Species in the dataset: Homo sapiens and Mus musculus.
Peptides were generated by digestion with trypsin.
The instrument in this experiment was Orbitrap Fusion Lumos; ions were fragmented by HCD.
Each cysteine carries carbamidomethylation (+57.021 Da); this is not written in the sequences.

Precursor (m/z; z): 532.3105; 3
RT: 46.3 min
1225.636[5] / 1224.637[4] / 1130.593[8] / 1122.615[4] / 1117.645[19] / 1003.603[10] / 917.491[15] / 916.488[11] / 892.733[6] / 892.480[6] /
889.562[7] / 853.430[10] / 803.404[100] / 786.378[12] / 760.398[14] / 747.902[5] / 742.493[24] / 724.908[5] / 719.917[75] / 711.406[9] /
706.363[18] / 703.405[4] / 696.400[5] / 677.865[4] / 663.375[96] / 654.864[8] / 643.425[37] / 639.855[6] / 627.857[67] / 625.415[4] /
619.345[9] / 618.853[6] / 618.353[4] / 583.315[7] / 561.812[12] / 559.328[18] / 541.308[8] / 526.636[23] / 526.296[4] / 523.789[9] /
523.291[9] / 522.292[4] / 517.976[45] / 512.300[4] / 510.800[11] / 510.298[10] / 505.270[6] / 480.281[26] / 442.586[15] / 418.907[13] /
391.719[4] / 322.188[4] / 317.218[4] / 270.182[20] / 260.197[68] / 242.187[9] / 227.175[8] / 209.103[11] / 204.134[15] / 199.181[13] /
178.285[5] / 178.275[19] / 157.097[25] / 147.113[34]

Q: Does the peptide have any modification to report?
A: Affirmative: carbamylation on the N-terminus.

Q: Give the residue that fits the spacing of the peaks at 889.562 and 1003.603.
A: Taking the difference yields 114.041, in agreement with asparagine (N), residue mass 114.043.

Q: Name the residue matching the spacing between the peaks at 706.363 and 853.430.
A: The spacing comes out at 147.067. That corresponds to phenylalanine (F), residue mass 147.068.

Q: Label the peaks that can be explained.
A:
ion	m/z
y1	147.113
b1	157.097
int. LI-CO	199.181
y2	204.134
int. AH	209.103
int. LI	227.175
a2	242.187
b2	270.182
y3	317.218
int. LAH	322.188
y11+++	418.907
y12+++	442.586
y13+++	480.281
precursor-NH3+++	526.636
y10++	559.328
b10++	583.315
y11-NH3++	619.345
y11++	627.857
b11++	639.855
y6	643.425
y12-NH3++	654.864
y12++	663.375
b12++	696.400
b6	706.363
y13-NH3++	711.406
y13++	719.917
b13++	724.908
y7	742.493
b7	853.430
y8	889.562
y9	1003.603
y10	1117.645

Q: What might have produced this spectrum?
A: [Carbamyl]-ILAHNNFVGRLIGK (85%); none of these (15%)